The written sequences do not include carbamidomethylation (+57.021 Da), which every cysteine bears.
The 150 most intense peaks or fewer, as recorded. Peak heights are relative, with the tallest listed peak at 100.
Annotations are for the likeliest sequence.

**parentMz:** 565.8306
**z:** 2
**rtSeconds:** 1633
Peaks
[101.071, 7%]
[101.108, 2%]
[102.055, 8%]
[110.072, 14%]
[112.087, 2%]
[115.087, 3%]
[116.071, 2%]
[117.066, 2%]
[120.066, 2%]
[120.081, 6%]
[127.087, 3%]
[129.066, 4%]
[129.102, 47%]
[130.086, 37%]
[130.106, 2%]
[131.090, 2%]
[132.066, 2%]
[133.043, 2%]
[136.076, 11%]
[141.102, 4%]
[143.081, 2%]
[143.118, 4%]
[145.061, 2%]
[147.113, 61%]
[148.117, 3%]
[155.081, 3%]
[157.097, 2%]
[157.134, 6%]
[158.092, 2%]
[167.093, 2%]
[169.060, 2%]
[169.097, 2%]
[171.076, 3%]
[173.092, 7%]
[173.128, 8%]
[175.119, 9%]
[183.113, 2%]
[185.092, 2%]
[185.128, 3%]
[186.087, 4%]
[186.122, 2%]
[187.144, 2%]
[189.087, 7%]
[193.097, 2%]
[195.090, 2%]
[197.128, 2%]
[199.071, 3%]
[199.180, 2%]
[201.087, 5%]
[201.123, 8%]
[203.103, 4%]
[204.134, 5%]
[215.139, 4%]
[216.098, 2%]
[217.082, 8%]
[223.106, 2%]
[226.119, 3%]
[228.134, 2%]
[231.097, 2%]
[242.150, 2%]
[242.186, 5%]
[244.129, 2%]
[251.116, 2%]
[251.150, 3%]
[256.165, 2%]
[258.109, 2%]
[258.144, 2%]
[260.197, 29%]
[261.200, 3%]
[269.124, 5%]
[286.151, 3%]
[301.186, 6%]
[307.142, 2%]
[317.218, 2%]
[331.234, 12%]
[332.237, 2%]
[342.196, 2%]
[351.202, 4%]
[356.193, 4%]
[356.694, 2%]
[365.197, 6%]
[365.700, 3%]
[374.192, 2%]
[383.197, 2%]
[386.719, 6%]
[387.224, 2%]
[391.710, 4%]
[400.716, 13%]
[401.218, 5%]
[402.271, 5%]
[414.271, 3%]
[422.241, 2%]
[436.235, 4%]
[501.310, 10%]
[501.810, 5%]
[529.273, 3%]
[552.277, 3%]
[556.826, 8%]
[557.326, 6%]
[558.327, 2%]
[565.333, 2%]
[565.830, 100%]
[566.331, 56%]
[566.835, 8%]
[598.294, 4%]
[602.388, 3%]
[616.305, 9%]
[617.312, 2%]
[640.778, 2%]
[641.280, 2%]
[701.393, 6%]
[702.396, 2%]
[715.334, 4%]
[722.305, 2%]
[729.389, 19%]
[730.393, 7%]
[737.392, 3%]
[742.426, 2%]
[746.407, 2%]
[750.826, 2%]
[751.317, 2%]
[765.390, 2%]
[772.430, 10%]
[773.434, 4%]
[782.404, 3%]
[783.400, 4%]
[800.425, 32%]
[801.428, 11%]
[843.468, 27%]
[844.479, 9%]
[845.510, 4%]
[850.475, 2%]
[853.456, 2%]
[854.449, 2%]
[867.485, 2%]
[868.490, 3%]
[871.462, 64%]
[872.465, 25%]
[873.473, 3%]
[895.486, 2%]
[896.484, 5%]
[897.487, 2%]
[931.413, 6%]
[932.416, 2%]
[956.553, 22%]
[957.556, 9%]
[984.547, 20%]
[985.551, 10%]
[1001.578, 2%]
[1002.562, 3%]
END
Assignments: 147.113 y1 +K, 260.197 y2 +L, 331.234 y3 +A, 402.271 y4 +A, 602.388 y6 +SL, 845.510 y9 +SGV, 501.310 y10++ +R, 286.151 b2 +ER, 529.273 b5 +SGV, 616.305 b6 +S, 729.389 b7 +L, 365.197 b7++, 800.425 b8 +A, 400.716 b8++, 871.462 b9 +A, 436.235 b9++, 984.547 b10 +L, 129.102 y1-H2O, 130.086 y1-NH3, 242.186 y2-H2O, 269.124 b2-NH3, 598.294 b6-H2O, 356.193 b7-H2O++, 783.400 b8-NH3, 391.710 b8-H2O++, 853.456 b9-H2O, 102.055 a1, 701.393 a7, 772.430 a8, 843.468 a9, 956.553 a10, 556.826 p-H2O++, 565.830 p++, 115.087 int. AA-CO, 117.066 int. SG-CO, 143.081 int. AA, 145.061 int. SG, 157.097 int. GV, 157.134 int. LA-CO, 173.128 int. SL-CO, 183.113 int. SL-H2O, 185.128 int. LA, 201.123 int. SL, 226.119 int. SGV-H2O, 244.129 int. SGV, 256.165 int. LAA, 101.108 immonium K, 112.087 immonium R-NH3, 130.106 y1-H2O iso1, 131.090 y1-NH3 iso1, 148.117 y1 iso1, 261.200 y2 iso1, 332.237 y3 iso1, 356.694 b7-H2O++ iso1, 365.700 b7++ iso1, 401.218 b8++ iso1, 501.810 y10++ iso1, 557.326 p-H2O++ iso1, 566.331 p++ iso1, 566.835 p++ iso2, 617.312 b6 iso1, 702.396 a7 iso1, 730.393 b7 iso1, 773.434 a8 iso1, 801.428 b8 iso1, 844.479 a9 iso1, 872.465 b9 iso1, 873.473 b9 iso2, 957.556 a10 iso1, 985.551 b10 iso1
Plausible peptides:
1. ERSGVSLAALK: secure, 99%
Mods: none; Elemental formula: C48H87N15O16; Calculated mass: 1129.6455 Da; Error: +1.0 ppm; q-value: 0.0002; Measured neutral mass: 1129.647 Da

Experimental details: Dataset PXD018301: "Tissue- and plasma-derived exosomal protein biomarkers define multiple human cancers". Organisms in this study: Homo sapiens and Mus musculus. Sample details: strain: 4T1 (breast cancer cell line); material: exosomes from cell culture supernatant; extract: sequential ultracentrifugation, tryptic digest. Digestion: trypsin. Fragmentation was done with HCD.